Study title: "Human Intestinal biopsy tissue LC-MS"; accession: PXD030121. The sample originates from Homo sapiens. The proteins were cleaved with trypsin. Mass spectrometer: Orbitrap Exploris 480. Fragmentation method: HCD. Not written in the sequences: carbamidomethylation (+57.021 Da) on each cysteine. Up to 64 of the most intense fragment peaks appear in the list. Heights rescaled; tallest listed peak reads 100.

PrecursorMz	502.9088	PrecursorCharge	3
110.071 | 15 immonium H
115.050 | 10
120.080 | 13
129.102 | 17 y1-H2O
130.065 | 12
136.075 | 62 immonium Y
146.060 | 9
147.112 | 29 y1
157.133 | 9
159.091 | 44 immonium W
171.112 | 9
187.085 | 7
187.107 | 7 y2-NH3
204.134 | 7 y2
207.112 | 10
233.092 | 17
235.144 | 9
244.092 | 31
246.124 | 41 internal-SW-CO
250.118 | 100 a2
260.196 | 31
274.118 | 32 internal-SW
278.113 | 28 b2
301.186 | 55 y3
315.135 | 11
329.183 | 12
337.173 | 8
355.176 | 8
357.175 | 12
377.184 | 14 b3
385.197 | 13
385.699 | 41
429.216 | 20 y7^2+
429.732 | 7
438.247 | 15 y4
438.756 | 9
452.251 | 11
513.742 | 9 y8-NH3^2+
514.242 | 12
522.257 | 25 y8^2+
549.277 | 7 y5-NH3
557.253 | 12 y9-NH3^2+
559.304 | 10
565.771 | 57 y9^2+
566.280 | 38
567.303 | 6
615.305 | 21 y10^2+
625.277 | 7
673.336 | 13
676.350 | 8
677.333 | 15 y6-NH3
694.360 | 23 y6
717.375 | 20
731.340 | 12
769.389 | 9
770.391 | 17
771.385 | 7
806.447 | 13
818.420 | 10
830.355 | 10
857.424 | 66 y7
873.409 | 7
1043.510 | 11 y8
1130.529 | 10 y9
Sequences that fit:
* NYVSWYQQHPGK (secure, 99%)
Modified residues: none | Share of listed intensity explained: 60% | Backbone bonds with an ion: 9 of 11 | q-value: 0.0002 | Measured neutral mass: 1505.705 Da | Peptide ends: one end was not made by the enzyme | Residues whose order the peaks leave open: N1-Y2